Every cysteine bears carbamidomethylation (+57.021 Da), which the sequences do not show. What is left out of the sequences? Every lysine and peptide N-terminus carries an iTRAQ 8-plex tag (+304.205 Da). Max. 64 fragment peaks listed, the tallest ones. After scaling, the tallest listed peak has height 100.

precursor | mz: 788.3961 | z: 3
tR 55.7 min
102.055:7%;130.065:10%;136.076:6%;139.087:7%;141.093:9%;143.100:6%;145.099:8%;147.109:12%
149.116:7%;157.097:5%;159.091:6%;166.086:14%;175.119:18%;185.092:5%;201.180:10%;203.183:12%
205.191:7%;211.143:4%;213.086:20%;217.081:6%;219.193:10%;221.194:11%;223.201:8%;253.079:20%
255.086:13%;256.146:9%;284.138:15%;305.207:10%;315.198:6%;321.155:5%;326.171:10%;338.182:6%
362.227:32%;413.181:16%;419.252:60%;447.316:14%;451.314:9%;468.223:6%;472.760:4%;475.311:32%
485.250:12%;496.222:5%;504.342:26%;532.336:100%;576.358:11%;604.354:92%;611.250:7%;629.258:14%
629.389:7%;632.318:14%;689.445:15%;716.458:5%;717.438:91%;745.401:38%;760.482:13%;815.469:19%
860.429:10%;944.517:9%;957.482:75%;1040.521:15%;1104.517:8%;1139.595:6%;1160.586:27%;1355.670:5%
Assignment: NLPWETDVM[+15.9949]PDLFFYR, high, 99%
Mods: oxidation on M9; Monoisotopic mass: 2362.1611 Da; Error: +2.3 ppm; Measured neutral mass: 2362.166 Da; Order taken from the database: T6-D7
Fragment assignments: 102.055 [Imm-E] | 136.076 [Imm-Y] | 159.091 [Imm-W] | 175.119 [y1] | 185.092 [int PD-CO] | 211.143 [int LP] | 213.086 [int PD] | 217.081 [int TD] | 256.146 [int PW-CO] | 284.138 [int PW] | 321.155 [y2-NH3] | 326.171 [int PDL] | 338.182 [y2] | 413.181 [int PWE] | 419.252 [b1] | 468.223 [y3-NH3] | 485.250 [y3] | 504.342 [a2] | 532.336 [b2] | 629.258 [int PWETD] | 629.389 [b3] | 632.318 [y4] | 745.401 [y5] | 815.469 [b4] | 860.429 [y6] | 944.517 [b5] | 957.482 [y7] | 1040.521 [y8-CH4SO] | 1104.517 [y8] | 1160.586 [b7]

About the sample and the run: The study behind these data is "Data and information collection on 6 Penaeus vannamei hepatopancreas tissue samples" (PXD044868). Sample organism: Penaeus vannamei. Conditions of this sample: material: hepatopancreas; treatment: white spot syndrome virus infection; time: 12 h post infection. Proteins were subjected to digestion with trypsin. Instrument: Q Exactive HF.